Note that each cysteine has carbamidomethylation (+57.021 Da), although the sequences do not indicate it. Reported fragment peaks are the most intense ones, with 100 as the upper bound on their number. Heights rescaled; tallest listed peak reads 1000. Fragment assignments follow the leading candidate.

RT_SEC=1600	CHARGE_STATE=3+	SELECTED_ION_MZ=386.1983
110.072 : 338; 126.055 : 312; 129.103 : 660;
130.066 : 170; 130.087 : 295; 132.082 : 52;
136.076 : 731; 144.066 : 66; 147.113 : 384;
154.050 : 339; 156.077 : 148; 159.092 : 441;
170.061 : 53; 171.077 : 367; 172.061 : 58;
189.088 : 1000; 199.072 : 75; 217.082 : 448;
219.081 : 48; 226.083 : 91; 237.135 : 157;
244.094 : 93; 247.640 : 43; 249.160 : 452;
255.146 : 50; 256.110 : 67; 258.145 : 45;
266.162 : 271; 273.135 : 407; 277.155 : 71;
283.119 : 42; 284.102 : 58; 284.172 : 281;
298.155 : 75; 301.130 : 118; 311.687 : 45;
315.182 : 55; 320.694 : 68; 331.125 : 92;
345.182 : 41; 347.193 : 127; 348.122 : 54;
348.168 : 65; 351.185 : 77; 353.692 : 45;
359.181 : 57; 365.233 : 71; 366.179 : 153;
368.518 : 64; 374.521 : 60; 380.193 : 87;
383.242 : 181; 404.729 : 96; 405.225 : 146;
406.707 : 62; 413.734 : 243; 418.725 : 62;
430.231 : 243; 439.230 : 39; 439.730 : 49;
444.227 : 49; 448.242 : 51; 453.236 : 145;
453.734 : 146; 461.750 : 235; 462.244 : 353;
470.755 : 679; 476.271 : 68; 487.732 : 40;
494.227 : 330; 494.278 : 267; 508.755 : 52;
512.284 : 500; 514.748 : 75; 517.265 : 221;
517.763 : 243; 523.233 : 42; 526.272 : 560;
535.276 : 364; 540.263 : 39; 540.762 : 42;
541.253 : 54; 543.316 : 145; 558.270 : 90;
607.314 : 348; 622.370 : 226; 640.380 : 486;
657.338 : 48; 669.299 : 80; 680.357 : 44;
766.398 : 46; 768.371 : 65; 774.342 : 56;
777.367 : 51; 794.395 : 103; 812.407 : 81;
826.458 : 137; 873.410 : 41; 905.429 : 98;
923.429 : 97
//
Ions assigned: {"147.113": "y1", "284.172": "y2", "383.242": "y3", "512.284": "y4", "640.380": "y5", "320.694": "y5++", "826.458": "y6", "413.734": "y6++", "470.755": "y7++", "535.276": "y8++", "217.082": "b2", "331.125": "b3", "774.342": "b6", "873.410": "b7", "129.103": "y1-H2O", "130.087": "y1-NH3", "266.162": "y2-H2O", "365.233": "y3-H2O", "494.278": "y4-H2O", "247.640": "y4-H2O++", "622.370": "y5-H2O", "311.687": "y5-H2O++", "404.729": "y6-H2O++", "461.750": "y7-H2O++", "462.244": "y7-NH3++", "526.272": "y8-H2O++", "199.072": "b2-H2O", "189.088": "a2", "380.193": "parent-H2O+++", "226.083": "internal EN-H2O", "237.135": "internal VH", "244.094": "internal EN", "258.145": "internal KE", "273.135": "internal NW-CO", "301.130": "internal NW", "315.182": "internal WK", "348.168": "internal EVH-H2O", "366.179": "internal EVH", "444.227": "internal WKE", "558.270": "internal ENWK", "110.072": "immonium H", "159.092": "immonium W"}
Match: SENWKEVHK - almost certain, 99%
Modifications: none | Precursor mass error: +5.0 ppm | Backbone bonds with an ion: 8 of 8 | Protein's organism: Homo sapiens | Precursor neutral mass: 1155.573 Da | Residues whose order the peaks leave open: none

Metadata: The sample originates from Homo sapiens. The experiment used HCD for fragmentation.